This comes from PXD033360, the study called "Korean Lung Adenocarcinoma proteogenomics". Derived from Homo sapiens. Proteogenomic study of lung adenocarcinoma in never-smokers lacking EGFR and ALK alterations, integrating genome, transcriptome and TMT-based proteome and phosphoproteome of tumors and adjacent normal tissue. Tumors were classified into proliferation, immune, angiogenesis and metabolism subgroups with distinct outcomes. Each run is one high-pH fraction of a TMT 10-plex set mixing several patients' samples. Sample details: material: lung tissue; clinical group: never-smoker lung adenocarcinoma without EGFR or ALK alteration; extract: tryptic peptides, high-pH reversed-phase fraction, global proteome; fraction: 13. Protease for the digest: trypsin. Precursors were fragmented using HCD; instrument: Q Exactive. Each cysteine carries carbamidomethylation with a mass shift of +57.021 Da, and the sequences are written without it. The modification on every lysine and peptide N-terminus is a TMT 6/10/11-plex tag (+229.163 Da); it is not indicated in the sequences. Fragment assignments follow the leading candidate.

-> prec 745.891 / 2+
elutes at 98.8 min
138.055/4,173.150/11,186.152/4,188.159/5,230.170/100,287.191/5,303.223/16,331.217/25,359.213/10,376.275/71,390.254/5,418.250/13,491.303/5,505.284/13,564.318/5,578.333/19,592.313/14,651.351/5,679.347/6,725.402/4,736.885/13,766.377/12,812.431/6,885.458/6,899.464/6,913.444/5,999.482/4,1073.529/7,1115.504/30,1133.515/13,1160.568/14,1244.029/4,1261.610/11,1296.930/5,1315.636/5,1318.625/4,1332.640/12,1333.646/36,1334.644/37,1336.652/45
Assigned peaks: y1 (376.275), y2 (491.303), y3 (578.333), y4 (725.402), y5 (812.431), y6 (899.464), y8 (1073.529), y9 (1160.568), b1 (331.217), b2 (418.250), b3 (505.284), b4 (592.313), b5 (679.347), b6 (766.377), b7 (913.444), b9 (1115.504), a1 (303.223), a2 (390.254), a4 (564.318), a5 (651.351), precursor-H2O++ (736.885), intact tag (230.170)
Top candidate: TSSSSSFSDK - 0.99
Matched intensity: 64%
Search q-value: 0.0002
Protein's organism: Homo sapiens
Neutral mass: 1489.767 Da